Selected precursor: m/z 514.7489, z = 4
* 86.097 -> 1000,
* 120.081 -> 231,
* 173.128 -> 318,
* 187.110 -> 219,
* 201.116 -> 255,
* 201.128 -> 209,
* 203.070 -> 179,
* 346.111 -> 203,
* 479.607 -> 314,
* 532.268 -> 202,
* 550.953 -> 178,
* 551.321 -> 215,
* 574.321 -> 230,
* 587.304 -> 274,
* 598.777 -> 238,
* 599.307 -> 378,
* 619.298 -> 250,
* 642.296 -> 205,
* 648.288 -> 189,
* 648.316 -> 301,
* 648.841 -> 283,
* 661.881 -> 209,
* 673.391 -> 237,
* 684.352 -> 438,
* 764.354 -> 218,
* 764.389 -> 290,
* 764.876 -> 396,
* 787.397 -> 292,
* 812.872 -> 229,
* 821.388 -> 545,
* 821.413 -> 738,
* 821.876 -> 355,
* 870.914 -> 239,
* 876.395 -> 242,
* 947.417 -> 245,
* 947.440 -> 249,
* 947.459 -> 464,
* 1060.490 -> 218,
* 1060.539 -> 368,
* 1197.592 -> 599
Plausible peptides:
#1 ISDVNC(+57.02)AVHLC(+57.02)SLFHQR (99%)
Elemental formula: C87H138N28O26S2 | Theoretical neutral mass: 2054.9778 Da | Explained intensity: 49% | Backbone bonds with an ion: 11 of 16 | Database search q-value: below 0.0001 | Protein: Regulator of nonsense transcripts 2 (UPF2, Q9HAU5) | Protein positions: 216-232 | Organism: Homo sapiens
Annotation: 86.097 immonium L/I, 120.081 immonium F, 173.128 a2, 587.304 y4, 599.307 y9(2+), 619.298 y15(3+), 648.316 y16(3+), 648.841 y10(2+), 684.352 y11(2+), 764.354 y12(2+), 812.872 y13-17(2+), 821.388 y13(2+), 870.914 y14(2+), 947.459 y7, 1060.539 y8, 1197.592 y9

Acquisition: Source species: Homo sapiens. Experimental condition: material: induced pluripotent stem cells; strain: 32R1-P32. Protease used: trypsin. Acquisition was done on TripleTOF 5600.